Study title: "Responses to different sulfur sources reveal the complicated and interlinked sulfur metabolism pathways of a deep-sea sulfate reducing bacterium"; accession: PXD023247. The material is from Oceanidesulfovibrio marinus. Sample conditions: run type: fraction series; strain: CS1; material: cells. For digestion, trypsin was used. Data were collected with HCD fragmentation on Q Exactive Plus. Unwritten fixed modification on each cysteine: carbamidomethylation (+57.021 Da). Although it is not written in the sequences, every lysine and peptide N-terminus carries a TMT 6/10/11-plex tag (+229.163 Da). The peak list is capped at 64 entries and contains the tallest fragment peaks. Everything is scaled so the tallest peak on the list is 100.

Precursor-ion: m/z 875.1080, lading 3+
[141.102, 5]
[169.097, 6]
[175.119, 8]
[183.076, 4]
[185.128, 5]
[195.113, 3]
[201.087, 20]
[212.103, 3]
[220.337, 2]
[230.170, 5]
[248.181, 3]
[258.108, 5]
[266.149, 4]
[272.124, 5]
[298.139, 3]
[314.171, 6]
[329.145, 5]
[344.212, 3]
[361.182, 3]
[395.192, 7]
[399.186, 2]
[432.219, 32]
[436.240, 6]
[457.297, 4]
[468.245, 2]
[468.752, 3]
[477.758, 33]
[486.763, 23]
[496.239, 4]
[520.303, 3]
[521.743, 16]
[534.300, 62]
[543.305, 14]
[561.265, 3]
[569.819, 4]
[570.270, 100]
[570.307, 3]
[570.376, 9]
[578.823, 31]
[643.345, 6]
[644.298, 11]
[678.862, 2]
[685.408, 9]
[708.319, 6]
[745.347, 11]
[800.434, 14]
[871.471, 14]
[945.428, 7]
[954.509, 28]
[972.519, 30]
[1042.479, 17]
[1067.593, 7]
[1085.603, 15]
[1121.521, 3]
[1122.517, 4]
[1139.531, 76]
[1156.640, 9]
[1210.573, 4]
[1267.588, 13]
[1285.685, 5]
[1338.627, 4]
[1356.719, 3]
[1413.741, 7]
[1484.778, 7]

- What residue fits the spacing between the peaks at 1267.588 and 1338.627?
  Delta = 71.039; match: alanine (A) (residue mass 71.037).

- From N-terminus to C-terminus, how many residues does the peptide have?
  24 residues.

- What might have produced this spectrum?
  NLLDDATLAEAGAPPAETPDAGER, probability 0.99

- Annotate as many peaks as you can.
  internal-AP-CO = 141.102, internal-AP = 169.097, y1 = 175.119, internal-AE-H2O = 183.076, internal-LA = 185.128, internal-PP = 195.113, internal-AE = 201.087, intact tag = 230.170, internal-EAG = 258.108, internal-APP = 266.149, internal-AEA = 272.124, internal-PAE = 298.139, internal-LAE = 314.171, internal-AEAG = 329.145, b1 = 344.212, y3 = 361.182, internal-PPAE = 395.192, internal-PAET = 399.186, y4 = 432.219, b2 = 457.297, internal-PPAET = 496.239, y10++ = 521.743, y11-H2O++ = 561.265, y11++ = 570.270, b3 = 570.376, y6 = 644.298, b4 = 685.408, y7 = 745.347, b5 = 800.434, b6 = 871.471, y9 = 945.428, b7-H2O = 954.509, b7 = 972.519, y10 = 1042.479, b8-H2O = 1067.593, b8 = 1085.603, y11-H2O = 1121.521, y11-H2O 13C = 1122.517, y11 = 1139.531, b9 = 1156.640, y12 = 1210.573, y13 = 1267.588, b10 = 1285.685, y14 = 1338.627, b11 = 1356.719, b12 = 1413.741, b13 = 1484.778

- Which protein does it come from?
  Tetratricopeptide repeat protein (DQK91_20635, A0A6P1ZCB6), residues 269 to 292.

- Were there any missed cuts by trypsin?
  Missed cleavages: none.

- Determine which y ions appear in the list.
  y1, y3, y4, y6, y7, y9, y10, y11, y12, y13 and y14.